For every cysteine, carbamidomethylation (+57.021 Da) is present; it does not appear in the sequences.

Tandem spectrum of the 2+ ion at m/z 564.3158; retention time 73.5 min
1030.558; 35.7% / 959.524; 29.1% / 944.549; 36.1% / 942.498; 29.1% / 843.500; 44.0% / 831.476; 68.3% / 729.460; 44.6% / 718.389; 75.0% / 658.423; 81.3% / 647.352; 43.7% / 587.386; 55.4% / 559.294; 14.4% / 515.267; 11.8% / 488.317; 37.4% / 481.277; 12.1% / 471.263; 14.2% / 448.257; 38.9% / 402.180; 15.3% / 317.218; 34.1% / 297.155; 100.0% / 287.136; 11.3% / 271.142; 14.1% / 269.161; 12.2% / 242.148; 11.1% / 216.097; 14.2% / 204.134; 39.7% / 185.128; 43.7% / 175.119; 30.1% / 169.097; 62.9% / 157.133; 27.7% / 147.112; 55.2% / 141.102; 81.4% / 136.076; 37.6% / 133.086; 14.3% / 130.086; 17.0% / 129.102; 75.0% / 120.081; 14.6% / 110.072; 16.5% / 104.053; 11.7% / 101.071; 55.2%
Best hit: PAQLAAQMLGK (0.99)
Modified residues: none
Elemental formula: C49H86N14O14S
Theoretical neutral mass: 1126.6169 Da
Error: +0.2 ppm
Assignments: 297.155 -> b3 | 141.102 -> a2 | 129.102 -> y1-H2O | 718.389 -> y7 | 831.476 -> y8 | 169.097 -> b2 | 147.112 -> y1 | 101.071 -> Imm-Q | 185.128 -> int. LA | 647.352 -> y6 | 204.134 -> y2 | 448.257 -> y4 | 1030.558 -> y10 | 317.218 -> y3 | 959.524 -> y9 | 942.498 -> y9-NH3 | 157.133 -> int. LA-CO | 130.086 -> y1-NH3 | 402.180 -> int. AAQM | 559.294 -> y5-NH3 | 269.161 -> a3 | 481.277 -> b5 | 104.053 -> Imm-M | 242.148 -> int. QL

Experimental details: The material is from Homo sapiens. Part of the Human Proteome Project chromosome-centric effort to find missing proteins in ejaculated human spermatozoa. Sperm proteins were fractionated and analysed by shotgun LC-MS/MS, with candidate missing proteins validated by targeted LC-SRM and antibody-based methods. Sample conditions: material: ejaculated spermatozoa. Fragmentation by HCD.